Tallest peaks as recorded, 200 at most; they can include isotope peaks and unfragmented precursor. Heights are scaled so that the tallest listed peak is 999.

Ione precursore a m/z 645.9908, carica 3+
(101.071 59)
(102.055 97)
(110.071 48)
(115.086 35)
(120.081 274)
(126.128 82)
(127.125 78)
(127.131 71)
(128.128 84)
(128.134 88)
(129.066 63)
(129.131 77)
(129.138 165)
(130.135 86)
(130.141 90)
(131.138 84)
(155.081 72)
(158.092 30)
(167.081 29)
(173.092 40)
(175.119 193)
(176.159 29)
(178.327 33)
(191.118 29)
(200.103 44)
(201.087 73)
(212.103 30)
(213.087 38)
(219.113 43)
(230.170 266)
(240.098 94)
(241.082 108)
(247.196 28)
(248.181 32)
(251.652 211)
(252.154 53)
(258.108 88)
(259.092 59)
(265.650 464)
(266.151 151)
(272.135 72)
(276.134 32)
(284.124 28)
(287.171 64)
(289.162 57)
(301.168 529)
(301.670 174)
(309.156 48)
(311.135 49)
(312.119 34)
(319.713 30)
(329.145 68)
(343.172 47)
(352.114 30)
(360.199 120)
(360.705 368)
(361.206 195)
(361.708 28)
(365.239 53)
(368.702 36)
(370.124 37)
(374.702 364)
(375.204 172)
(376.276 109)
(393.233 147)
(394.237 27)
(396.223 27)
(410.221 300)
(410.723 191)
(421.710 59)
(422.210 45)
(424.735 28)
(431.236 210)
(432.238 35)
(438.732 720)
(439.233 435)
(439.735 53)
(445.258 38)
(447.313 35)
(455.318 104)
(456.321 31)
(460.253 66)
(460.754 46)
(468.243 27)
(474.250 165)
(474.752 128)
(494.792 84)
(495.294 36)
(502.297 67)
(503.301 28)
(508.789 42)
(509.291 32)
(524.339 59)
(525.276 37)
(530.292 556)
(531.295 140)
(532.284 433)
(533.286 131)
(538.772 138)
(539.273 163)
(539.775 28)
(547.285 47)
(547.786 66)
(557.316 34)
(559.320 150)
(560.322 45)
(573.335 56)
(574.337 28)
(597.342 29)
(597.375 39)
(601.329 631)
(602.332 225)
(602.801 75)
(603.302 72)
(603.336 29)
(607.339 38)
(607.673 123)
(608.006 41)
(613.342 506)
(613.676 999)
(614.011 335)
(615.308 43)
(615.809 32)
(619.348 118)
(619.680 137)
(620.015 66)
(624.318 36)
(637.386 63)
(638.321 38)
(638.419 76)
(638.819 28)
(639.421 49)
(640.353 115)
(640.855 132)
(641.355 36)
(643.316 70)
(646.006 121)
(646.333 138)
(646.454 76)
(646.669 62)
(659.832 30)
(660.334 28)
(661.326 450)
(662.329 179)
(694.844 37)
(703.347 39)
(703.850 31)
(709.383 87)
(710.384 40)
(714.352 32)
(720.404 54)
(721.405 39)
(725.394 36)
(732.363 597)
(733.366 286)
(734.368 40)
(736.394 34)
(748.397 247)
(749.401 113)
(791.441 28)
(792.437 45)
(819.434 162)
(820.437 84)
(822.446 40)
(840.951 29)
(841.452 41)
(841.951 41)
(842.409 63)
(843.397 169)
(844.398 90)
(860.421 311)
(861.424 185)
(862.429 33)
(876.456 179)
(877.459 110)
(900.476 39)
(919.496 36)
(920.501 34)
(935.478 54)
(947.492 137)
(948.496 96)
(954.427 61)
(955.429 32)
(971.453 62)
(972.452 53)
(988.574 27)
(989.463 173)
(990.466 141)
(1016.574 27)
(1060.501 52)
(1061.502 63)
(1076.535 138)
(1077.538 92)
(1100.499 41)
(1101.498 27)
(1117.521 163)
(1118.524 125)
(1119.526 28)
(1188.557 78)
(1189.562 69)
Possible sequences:
1. [+229.1629]-YHAFAGAEQAETAANR	very high
Molecular formula: C81[13C]4H127N24[15N]O27
Precursor mass error: +3.5 ppm
Intensity explained: 69%
Bond coverage: 15 of 15
Observed mass: 1934.951 Da
Specificity: one end was not made by the enzyme
Order not shown by the fragments: none
Fragment matches:
101.071 imm(Q)
102.055 imm(E)
110.071 imm(H)
120.081 imm(F)
126.128 tag reporter
127.125 tag reporter
127.131 tag reporter
128.128 tag reporter
128.134 tag reporter
129.066 int(AG)
129.131 tag reporter
129.138 tag reporter
130.135 tag reporter
130.141 tag reporter
131.138 tag reporter
155.081 int(TA-18)
158.092 y1-17
173.092 int(TA)
175.119 y1
191.118 int(AF-28)
200.103 int(QA)
201.087 int(AE)
219.113 int(AF)
230.170 tag ion
240.098 int(EQ-18)
258.108 int(EQ)
265.650 b2^2
266.151 b2^2 isotope
272.135 y2-17
276.134 int(FAG)
289.162 y2
301.168 b3^2
301.670 b3^2 isotope
311.135 int(AEQ-18)
329.145 int(AEQ)
343.172 y3-17
360.199 y3
365.239 a1
374.702 b4^2
375.204 b4^2 isotope
393.233 b1
394.237 b1 isotope
410.221 b5^2
410.723 b5^2 isotope
421.710 y8-18^2
422.210 y8-18^2 isotope
431.236 y4
432.238 y4 isotope
438.732 b6^2
439.233 b6^2 isotope
439.735 b6^2 2nd isotope
474.250 b7^2
474.752 b7^2 isotope
502.297 a2
503.301 a2 isotope
530.292 b2
531.295 b2 isotope
532.284 y5
533.286 y5 isotope
538.772 b8^2
539.273 b8^2 isotope
539.775 b8^2 2nd isotope
573.335 a3
574.337 a3 isotope
601.329 b3
602.332 b3 isotope
602.801 b9^2
603.302 b9^2 isotope
603.336 b3 2nd isotope
638.321 b10^2
638.819 b10^2 isotope
643.316 y6-18
661.326 y6
662.329 y6 isotope
714.352 y7-18
720.404 a4
721.405 a4 isotope
732.363 y7
733.366 y7 isotope
734.368 y7 2nd isotope
748.397 b4
749.401 b4 isotope
791.441 a5
819.434 b5
820.437 b5 isotope
842.409 y8-18
843.397 y8-17
844.398 y8-17 isotope
860.421 y8
861.424 y8 isotope
862.429 y8 2nd isotope
876.456 b6
877.459 b6 isotope
919.496 a7
920.501 a7 isotope
947.492 b7
948.496 b7 isotope
971.453 y9-18
972.452 y9-18 isotope
989.463 y9
990.466 y9 isotope
1060.501 y10
1061.502 y10 isotope
1076.535 b8
1077.538 b8 isotope
1100.499 y11-17
1101.498 y11-17 isotope
1117.521 y11
1118.524 y11 isotope
1119.526 y11 2nd isotope
1188.557 y12
1189.562 y12 isotope

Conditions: The biological source of the sample is Mus musculus. Experimental condition: strain: C57BL/6J; material: quadriceps muscle; extract: TiO2 phosphopeptide enrichment (acetyl-lysine flow-through); sex: male; mixed groups: young, aged, aged + Corylin, pooled reference. Digestion was done with trypsin. The mass spectrometer was Orbitrap Fusion Lumos.